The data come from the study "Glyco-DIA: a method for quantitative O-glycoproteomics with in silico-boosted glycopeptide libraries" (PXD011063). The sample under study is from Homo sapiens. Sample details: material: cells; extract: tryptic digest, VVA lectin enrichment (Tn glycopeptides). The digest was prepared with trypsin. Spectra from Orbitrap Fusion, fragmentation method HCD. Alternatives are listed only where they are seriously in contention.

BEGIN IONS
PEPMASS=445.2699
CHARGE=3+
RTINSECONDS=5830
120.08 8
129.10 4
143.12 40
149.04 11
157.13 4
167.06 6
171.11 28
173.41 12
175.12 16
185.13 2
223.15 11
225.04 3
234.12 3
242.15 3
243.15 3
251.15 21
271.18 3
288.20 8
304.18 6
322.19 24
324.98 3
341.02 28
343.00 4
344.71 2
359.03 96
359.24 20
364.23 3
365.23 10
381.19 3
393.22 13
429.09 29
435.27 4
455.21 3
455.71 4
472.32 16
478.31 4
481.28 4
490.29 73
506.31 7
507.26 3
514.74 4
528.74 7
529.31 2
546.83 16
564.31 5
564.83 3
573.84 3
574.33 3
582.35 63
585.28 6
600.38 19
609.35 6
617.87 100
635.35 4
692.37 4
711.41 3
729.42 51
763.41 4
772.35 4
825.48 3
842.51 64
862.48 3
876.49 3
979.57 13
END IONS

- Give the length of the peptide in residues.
  12 residues long.

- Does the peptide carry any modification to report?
  No, none to report.

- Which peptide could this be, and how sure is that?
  {"VPETHKAVLALR": "99%"}

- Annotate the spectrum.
  175.12 y1, 271.18 y2-NH3, 288.20 y2, 359.24 y3, 472.32 y4, 609.35 y11-NH3(2+), 617.87 y11(2+), 692.37 b6, 763.41 b7, 862.48 b8